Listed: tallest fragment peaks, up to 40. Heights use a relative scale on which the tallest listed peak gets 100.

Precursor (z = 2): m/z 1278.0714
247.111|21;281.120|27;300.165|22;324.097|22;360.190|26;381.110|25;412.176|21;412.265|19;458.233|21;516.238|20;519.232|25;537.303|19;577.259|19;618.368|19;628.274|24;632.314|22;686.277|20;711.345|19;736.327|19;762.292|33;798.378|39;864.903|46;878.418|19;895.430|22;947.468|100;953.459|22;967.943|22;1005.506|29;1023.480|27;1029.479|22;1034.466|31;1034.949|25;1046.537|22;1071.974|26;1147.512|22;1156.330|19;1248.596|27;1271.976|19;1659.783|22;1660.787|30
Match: M[Oxidation]VIQGPSS[Phospho]PQGEAMVTDVLEDQK
ID confidence: favoured
Close rivals: M[Oxidation]VIQGPS[Phospho]SPQGEAMVTDVLEDQK [outside chance]
The fragments leave the site open.
Protein: TP53-binding protein 1 (TP53BP1, Q12888)
Observed mass: 2554.128 Da
Fragment annotation (first sequence):
b2: 247.11
b3: 360.19
y4: 519.23
y5: 632.31
b7-H2O: 711.35
b8-H3PO4: 798.38
y16-H3PO4 2+: 864.90
b9-H3PO4: 895.43
y8: 947.47
b10-H3PO4: 1023.48
y19 2+: 1034.47
y9: 1046.54
y11: 1248.60
y15: 1659.78
y15 isotope: 1660.79

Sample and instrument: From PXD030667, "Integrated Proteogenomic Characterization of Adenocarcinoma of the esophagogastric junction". Material from Homo sapiens was analysed. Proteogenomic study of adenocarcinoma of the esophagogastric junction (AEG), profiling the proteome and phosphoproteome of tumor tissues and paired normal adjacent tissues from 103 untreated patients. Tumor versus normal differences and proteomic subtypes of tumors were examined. Proteolysis: trypsin. Which instrument? autoflex.